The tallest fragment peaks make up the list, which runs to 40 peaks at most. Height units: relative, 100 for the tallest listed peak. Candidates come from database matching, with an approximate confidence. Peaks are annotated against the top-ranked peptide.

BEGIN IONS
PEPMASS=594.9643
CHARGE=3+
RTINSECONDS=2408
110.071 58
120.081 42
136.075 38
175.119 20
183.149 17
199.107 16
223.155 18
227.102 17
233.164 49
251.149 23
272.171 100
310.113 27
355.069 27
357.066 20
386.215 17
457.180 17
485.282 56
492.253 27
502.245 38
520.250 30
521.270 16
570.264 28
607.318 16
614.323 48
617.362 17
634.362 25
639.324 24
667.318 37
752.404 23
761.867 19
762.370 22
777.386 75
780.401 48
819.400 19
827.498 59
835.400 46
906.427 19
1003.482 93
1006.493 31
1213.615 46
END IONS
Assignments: [(110.071, "Imm-H"), (120.081, "Imm-F"), (136.075, "Imm-Y"), (175.119, "y1+"), (199.107, "internal PQ[Deamidated]-CO"), (227.102, "internal PQ[Deamidated]"), (233.164, "a2+"), (272.171, "y2+"), (310.113, "internal GDH"), (386.215, "y3+"), (457.180, "internal FGDH"), (485.282, "y4+"), (502.245, "y8++"), (570.264, "b5+"), (607.318, "y10++"), (614.323, "y5+"), (639.324, "a6+"), (667.318, "b6+"), (752.404, "a7+"), (761.867, "y13++"), (762.370, "y13++ 13C"), (777.386, "y6+"), (780.401, "b7+"), (835.400, "y14++"), (906.427, "y7+"), (1003.482, "y8+"), (1006.493, "b9+"), (1213.615, "y10+")]
Peptide matches:
1. IFGDHPIPQ[Deamidated]YEVNPR 99%
Error: -1.5 ppm
Share of listed intensity explained: 78%
Organism: Homo sapiens
Precursor neutral mass: 1781.871 Da
Residues whose order the peaks leave open: G3-H5

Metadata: This sample is of Homo sapiens origin. Protease: trypsin. How were the ions fragmented? By HCD.